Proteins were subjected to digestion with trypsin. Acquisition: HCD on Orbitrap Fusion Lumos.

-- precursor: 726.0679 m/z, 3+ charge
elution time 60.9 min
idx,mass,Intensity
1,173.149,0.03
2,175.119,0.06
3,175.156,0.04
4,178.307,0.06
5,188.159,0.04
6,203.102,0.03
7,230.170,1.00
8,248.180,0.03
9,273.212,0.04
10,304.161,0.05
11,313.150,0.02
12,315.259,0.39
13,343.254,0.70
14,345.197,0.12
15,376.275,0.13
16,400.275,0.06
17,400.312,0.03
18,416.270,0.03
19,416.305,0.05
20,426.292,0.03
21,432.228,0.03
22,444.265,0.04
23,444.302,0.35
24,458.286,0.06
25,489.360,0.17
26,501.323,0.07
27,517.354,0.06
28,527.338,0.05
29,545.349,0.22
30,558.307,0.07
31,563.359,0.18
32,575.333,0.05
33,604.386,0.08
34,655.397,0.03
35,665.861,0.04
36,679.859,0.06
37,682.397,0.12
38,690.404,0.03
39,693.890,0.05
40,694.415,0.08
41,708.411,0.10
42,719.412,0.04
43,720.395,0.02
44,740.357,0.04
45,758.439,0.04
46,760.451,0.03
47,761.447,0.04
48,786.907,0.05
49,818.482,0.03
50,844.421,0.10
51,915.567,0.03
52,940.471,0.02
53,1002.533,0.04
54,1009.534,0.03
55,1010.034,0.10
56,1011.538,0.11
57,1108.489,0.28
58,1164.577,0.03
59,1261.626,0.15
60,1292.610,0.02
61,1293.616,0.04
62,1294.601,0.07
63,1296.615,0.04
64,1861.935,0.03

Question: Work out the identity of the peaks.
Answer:
376.275	y1 +K(tmt)
489.360	y2 +L
604.386	y3 +D
719.412	y4 +D
818.482	y5 +V
1164.577	y8 +GC(cam)E
1261.626	y9 +P
345.197	b1 +(tmt)-D
444.265	b2 +V
558.307	b3 +N
915.567	b4 +K(tmt)
458.286	b4 2+
679.859	b8 2+
786.907	b10 2+ +VD
844.421	b11 2+ +D
416.270	a2
720.395	parent-NH3 3+
230.170	tag ion

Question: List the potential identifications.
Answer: (tmt)-DVNK(tmt)PGC(cam)EVDDLK(tmt) [99%]

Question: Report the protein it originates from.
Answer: Eukaryotic translation initiation factor 2 subunit 3, X-linked (Eif2s3x, Q9Z0N1), residues 263 to 275; it is shared, with other genes numbering 1.